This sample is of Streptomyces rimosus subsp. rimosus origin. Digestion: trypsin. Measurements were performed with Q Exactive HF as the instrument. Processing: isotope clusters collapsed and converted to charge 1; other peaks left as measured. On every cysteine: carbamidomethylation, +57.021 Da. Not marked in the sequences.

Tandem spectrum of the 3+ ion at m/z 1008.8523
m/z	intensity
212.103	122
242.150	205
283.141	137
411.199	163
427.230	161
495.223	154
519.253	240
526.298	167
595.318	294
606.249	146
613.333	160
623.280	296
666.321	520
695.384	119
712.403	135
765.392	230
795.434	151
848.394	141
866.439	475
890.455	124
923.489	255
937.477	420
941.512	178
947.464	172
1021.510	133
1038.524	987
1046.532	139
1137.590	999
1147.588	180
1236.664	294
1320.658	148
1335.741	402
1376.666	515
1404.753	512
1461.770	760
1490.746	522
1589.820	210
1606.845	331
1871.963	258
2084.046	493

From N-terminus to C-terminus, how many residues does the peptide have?
Number of residues: 30.

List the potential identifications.
IQNASVVTQPDPNAQGPAVVTATVFNNGSK [99%]

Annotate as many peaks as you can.
  519.253 y5
  666.321 y6
  765.392 y7
  866.439 y8
  937.477 y9
  1038.524 y10
  1137.590 y11
  1236.664 y12
  1404.753 y14
  1461.770 y15
  1589.820 y16
  1871.963 y19
  2084.046 y21
  890.455 y27 3+
  242.150 b2
  427.230 b4
  613.333 b6
  712.403 b7
  941.512 b9
  1021.510 y10-NH3
  595.318 b6-H2O
  795.434 b8-H2O
  923.489 b9-H2O
  212.103 internal PN
  283.141 internal PNA
  411.199 internal PNAQ
  495.223 internal PDPNA
  623.280 internal PDPNAQ